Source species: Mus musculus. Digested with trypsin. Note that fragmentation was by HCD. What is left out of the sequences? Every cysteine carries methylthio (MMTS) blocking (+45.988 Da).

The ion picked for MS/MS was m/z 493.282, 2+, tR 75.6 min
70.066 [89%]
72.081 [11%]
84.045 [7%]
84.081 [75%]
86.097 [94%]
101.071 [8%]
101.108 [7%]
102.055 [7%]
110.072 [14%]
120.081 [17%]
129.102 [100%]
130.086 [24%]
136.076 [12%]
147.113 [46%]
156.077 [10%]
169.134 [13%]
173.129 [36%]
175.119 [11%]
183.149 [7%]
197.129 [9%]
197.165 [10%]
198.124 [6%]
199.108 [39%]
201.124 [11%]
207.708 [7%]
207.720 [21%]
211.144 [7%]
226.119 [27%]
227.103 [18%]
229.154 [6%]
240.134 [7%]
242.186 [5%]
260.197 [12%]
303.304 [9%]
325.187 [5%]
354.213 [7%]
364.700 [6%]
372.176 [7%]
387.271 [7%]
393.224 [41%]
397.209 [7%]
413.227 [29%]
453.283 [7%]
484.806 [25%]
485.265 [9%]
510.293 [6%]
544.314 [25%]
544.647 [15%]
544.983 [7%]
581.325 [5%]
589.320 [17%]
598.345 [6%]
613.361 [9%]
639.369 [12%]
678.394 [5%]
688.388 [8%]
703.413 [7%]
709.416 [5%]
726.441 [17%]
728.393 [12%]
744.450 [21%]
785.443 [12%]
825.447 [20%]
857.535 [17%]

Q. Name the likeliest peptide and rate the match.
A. SLPVAEIEK [0.85]; else SLPVAEEIK [0.10]
The order of two neighbouring residues is in doubt.

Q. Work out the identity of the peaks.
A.
70.07  Imm-P
72.08  Imm-V
84.05  Imm-E-H2O
84.08  Imm-K-NH3
86.10  Imm-L/I
101.11  Imm-K
102.06  Imm-E
129.10  y1-H2O
130.09  y1-NH3
147.11  y1
173.13  a2
201.12  b2
372.18  int EIE
393.22  y7++
397.21  int PVAE
510.29  int PVAEI
589.32  y5
688.39  y6
785.44  y7
Probable co-eluting peptide: KLEELLIK, charge 2, m/z 493.32; its peaks: b2 242.19, y2 260.20, b5 613.36, b6 726.44, y6 744.45, y7 857.54